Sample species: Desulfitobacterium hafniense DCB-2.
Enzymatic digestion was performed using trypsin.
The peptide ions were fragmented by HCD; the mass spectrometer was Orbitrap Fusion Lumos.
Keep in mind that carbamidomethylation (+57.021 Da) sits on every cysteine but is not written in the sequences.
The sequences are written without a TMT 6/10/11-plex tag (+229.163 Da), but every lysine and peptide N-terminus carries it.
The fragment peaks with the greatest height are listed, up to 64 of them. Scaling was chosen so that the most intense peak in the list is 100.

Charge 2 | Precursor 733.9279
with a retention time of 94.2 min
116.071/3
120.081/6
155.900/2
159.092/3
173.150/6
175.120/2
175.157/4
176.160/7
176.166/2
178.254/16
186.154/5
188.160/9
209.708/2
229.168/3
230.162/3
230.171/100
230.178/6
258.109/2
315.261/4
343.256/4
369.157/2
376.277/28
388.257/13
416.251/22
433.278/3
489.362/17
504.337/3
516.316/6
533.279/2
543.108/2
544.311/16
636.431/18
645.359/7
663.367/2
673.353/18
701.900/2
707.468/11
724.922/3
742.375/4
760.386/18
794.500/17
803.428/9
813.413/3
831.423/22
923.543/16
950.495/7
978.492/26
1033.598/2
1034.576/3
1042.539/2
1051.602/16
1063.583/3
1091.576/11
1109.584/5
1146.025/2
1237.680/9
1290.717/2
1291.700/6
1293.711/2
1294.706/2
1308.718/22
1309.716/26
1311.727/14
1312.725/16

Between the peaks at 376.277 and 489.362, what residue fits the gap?
The difference is 113.085, which corresponds to leucine or isoleucine (L/I), residue mass 113.084.

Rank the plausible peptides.
WQESAFLK
How sure: 99%

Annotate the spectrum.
{"y1+": 376.277, "y2+": 489.362, "y3+": 636.431, "y4+": 707.468, "y5+": 794.500, "y6+": 923.543, "y7+": 1051.602, "b1+": 416.251, "b2+": 544.311, "b3+": 673.353, "b4+": 760.386, "b5+": 831.423, "b6+": 978.492, "b7+": 1091.576, "y7-H2O+": 1033.598, "y7-NH3+": 1034.576, "b4-H2O+": 742.375, "b5-H2O+": 813.413, "a1+": 388.257, "a2+": 516.316, "a3+": 645.359, "a5+": 803.428, "a6+": 950.495, "a7+": 1063.583, "precursor-H2O++": 724.922, "int(QE)": 258.109, "imm F": 120.081, "imm W": 159.092, "intact tag": 230.171}

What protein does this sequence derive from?
Glycosyl transferase family 2 (Dhaf_4188, B8FTV3), residues 636 to 643.

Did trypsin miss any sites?
Missed cleavages: none.

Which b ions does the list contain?
b1, b2, b3, b4, b5, b6 and b7.

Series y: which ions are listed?
y1, y2, y3, y4, y5, y6 and y7.